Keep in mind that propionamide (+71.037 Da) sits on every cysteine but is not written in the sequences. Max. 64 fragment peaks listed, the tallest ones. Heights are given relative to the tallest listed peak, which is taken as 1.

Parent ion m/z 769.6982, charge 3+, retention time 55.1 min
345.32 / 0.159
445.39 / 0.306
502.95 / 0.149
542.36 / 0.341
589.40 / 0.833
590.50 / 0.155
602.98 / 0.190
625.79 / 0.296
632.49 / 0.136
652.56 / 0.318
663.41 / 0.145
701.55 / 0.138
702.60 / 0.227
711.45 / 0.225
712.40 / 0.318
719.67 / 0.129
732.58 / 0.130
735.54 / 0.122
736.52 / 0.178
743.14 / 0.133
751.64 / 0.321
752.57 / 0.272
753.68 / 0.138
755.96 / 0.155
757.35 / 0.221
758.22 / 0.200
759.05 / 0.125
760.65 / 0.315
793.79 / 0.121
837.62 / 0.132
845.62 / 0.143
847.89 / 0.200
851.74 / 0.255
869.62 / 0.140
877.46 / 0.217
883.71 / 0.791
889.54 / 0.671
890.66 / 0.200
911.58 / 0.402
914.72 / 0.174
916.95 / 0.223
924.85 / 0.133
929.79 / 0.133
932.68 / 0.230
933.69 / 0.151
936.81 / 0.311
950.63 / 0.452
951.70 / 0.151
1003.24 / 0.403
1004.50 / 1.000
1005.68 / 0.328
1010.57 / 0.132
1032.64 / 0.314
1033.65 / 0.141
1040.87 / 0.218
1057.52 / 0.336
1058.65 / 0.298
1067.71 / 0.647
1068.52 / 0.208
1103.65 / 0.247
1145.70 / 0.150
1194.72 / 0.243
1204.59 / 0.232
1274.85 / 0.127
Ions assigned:
663.41: y6+
889.54: y8+
445.39: y8++
1004.50: y9+
502.95: y9++
1103.65: y10+
625.79: y11++
732.58: y14++
760.65: y15++
847.89: y16++
883.71: y17++
1032.64: y20++
542.36: b6+
1057.52: b12+
1204.59: b13+
602.98: b13++
652.56: b14++
936.81: b19++
890.66: y8+ 13C
1005.68: y9+ 13C
Assignment: GEGQAVACGGGVFVDPENIGTMK (confidence 99%)
Modifications: only the fixed ones; Theoretical neutral mass: 2306.0671 Da; Mass error: +2.4 ppm; Backbone bonds with an ion: 11 of 22; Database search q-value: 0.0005; Observed mass: 2306.073 Da; Stretches of unproven order: G1-G3, Q4-V6, G10-V12, P16-E17, N18-I19, G20-K23

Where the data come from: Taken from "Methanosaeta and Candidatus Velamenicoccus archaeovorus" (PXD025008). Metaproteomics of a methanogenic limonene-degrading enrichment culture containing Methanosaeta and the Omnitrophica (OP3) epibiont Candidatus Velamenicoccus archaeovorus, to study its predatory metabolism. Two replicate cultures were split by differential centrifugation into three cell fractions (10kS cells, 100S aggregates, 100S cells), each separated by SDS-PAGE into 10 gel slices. Sample details: run type: fraction series; organism: Methanosaeta and Candidatus Velamenicoccus archaeovorus (enrichment culture); material: cells; medium: methanogenic medium with limonene as carbon source; extract: 10 000 S pellet (10kS cells); fraction: gel slice 10. Enzyme: trypsin. Instrument used: LTQ Orbitrap Velos. Fragmentation used: CID. Low-resolution MS/MS; allow 0.5 m/z on fragment masses.